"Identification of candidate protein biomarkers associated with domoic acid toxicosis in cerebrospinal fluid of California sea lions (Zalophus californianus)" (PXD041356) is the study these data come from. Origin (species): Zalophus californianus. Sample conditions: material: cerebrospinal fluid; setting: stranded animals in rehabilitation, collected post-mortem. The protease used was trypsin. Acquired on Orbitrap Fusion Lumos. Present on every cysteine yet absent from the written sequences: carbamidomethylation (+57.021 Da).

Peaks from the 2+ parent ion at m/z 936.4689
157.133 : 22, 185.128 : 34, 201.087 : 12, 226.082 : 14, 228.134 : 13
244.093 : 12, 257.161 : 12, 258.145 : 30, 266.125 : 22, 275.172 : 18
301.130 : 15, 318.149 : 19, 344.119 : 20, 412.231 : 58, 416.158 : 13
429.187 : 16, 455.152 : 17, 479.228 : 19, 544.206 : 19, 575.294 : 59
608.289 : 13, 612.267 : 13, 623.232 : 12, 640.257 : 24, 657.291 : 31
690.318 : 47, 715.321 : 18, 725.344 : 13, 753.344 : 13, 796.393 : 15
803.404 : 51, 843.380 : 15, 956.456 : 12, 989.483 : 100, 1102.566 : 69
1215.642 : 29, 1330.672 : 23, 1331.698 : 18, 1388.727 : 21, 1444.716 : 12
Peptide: IAENNDLLWLDYHQK (very high, 99%)
Modifications: none
Elemental formula: C85H126N22O26
Calculated mass: 1870.9214 Da
Mass error: +1.0 ppm
Share of listed intensity explained: 76%
Protein: Myc box-dependent-interacting protein 1 (BIN1, A0A6J2CKK9)
Stretches of unproven order: I1-A2, E3-N4, Q14-K15
Fragment assignments: {"a(2)": 157.13, "b(2)": 185.13, "int. AE": 201.09, "int. EN-H2O": 226.08, "int. EN": 244.09, "y(2)-H2O": 257.16, "y(2)-NH3": 258.15, "int. HQ": 266.13, "y(2)": 275.17, "int. YH": 301.13, "int. NND": 344.12, "y(3)": 412.23, "int. DYH": 416.16, "int. YHQ": 429.19, "y(4)": 575.29, "b(6)-NH3": 640.26, "b(6)": 657.29, "y(5)": 690.32, "b(7)-NH3": 753.34, "y(6)": 803.40, "y(7)": 989.48, "y(8)": 1102.57, "y(9)": 1215.64, "y(10)": 1330.67, "y(11)": 1444.72}